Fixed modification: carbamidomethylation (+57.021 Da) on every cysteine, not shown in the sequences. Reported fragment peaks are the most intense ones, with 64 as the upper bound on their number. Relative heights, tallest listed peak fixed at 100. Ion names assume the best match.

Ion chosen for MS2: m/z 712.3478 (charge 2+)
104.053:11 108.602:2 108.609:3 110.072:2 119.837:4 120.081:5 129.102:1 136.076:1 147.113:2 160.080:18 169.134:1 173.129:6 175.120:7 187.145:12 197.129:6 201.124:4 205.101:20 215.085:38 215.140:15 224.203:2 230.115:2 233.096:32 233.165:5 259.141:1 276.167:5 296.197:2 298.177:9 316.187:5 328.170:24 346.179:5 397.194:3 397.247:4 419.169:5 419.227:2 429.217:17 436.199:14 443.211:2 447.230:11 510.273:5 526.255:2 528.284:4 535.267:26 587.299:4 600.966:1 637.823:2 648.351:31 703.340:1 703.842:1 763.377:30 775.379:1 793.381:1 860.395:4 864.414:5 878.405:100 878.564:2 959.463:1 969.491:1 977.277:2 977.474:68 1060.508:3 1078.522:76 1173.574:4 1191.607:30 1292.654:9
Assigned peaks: {"104.053": "imm(M)", "173.129": "internal TV-28", "175.120": "y1", "187.145": "internal TL-28", "197.129": "internal TL-18", "201.124": "internal TV", "205.101": "a2", "215.085": "b2-18", "215.140": "internal TL", "233.096": "b2", "259.141": "y2-17", "276.167": "y2", "298.177": "internal TLT-18", "316.187": "internal TLT", "328.170": "b3-18", "346.179": "b3", "419.169": "y3-17", "429.217": "b4-18", "436.199": "y3", "443.211": "internal VDDI", "447.230": "b4", "528.284": "b5-18", "535.267": "y4", "587.299": "y10-18^2+", "637.823": "y11-18^2+", "648.351": "y5", "703.340": "parent-18^2+", "703.842": "parent-17^2+", "763.377": "y6", "860.395": "y7-18", "878.405": "y7", "959.463": "y8-18", "977.474": "y8", "1060.508": "y9-18", "1078.522": "y9", "1191.607": "y10", "1292.654": "y11"}
Sequence: MTLTVDDIVCTR (0.99)
Modified residues: only the fixed ones | Theoretical neutral mass: 1422.6847 Da | From protein: Fatty acid-binding protein, muscle (Q1M0X8) | Measured neutral mass: 1422.681 Da

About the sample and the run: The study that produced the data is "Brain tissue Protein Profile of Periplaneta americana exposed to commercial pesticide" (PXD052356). The sample analysed here came from Periplaneta americana. Experimental condition: material: brain tissue; treatment: commercial pesticide (Laxman Rekha). The enzyme used for digestion was trypsin. Instrument: Q Exactive; fragmentation: HCD.